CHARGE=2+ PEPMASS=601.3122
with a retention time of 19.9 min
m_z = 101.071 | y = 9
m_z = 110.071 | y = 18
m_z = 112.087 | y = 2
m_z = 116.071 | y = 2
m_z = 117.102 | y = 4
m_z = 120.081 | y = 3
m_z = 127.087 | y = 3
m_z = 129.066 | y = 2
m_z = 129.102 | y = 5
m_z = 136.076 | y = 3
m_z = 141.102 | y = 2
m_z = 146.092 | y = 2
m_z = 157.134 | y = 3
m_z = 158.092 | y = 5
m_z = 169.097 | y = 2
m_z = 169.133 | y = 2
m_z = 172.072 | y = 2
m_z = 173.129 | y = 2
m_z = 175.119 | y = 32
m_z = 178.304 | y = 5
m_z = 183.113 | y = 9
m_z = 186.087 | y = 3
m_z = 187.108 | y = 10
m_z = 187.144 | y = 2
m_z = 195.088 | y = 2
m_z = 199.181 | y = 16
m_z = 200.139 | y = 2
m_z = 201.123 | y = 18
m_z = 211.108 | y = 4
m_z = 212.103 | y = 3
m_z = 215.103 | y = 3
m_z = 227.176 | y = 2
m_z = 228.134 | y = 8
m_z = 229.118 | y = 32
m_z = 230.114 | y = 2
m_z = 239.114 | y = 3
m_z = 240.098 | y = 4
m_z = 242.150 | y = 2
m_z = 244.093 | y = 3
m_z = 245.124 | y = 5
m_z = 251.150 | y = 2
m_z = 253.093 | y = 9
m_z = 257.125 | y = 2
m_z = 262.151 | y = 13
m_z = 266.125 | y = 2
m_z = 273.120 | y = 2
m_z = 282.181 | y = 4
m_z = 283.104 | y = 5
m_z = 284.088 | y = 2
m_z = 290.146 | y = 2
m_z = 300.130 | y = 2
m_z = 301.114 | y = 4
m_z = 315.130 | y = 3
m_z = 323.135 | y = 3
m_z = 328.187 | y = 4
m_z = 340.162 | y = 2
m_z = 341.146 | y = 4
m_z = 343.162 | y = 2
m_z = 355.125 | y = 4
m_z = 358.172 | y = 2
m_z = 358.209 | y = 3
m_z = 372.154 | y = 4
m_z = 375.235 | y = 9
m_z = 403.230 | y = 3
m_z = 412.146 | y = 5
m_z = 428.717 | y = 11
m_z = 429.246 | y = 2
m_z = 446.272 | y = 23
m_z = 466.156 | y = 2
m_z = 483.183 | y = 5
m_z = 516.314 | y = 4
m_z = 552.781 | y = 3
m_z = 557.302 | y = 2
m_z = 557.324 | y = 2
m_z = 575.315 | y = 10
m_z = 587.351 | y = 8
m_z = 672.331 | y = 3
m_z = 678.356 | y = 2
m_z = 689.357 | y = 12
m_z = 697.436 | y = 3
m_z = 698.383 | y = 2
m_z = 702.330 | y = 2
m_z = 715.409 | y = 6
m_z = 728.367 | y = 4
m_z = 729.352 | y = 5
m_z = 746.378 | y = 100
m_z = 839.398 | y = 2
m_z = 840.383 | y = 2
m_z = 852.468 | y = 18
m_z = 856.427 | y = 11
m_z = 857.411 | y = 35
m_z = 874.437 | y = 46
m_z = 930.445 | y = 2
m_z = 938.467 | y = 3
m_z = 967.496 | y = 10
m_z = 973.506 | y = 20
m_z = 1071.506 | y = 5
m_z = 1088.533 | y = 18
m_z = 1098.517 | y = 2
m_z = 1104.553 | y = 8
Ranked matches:
1. LDVQGNEALSR: 0.99
Modified residues: none
Monoisotopic mass: 1200.6099 Da
Matched intensity: 68%
Bond coverage: 10 of 10
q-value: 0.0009
Source protein: Laminin subunit gamma-1 (O3P69_006102, A0AAW0U5X4)
Position in protein: 1195-1205
Neutral mass: 1200.610 Da
Termini: one end was not made by the enzyme
Order not shown by the fragments: none
Peak annotations: 175.119 y1, 262.151 y2, 375.235 y3, 446.272 y4, 575.315 y5, 689.357 y6, 746.378 y7, 874.437 y8, 973.506 y9, 1088.533 y10, 229.118 b2, 328.187 b3, 158.092 y1-NH3, 245.124 y2-NH3, 358.209 y3-NH3, 429.246 y4-NH3, 557.302 y5-H2O, 672.331 y6-NH3, 728.367 y7-H2O, 729.352 y7-NH3, 856.427 y8-H2O, 857.411 y8-NH3, 428.717 y8-H2O(2+), 1071.506 y10-NH3, 211.108 b2-H2O, 201.123 a2, 172.072 int(GN), 186.087 int(QG), 187.108 int(DV-CO), 200.139 int(VQ-CO), 215.103 int(DV), 228.134 int(VQ), 244.093 int(NE), 283.104 int(GNE-H2O), 300.130 int(QGN), 301.114 int(GNE), 315.130 int(NEA), 343.162 int(DVQ), 372.154 int(GNEA), 101.071 Imm-Q, 112.087 Imm-R-NH3

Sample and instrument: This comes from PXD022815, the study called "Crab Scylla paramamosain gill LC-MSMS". The sample was taken from Scylla paramamosain. Digested with trypsin. The instrument was Orbitrap Fusion Lumos, and the fragmentation method was HCD.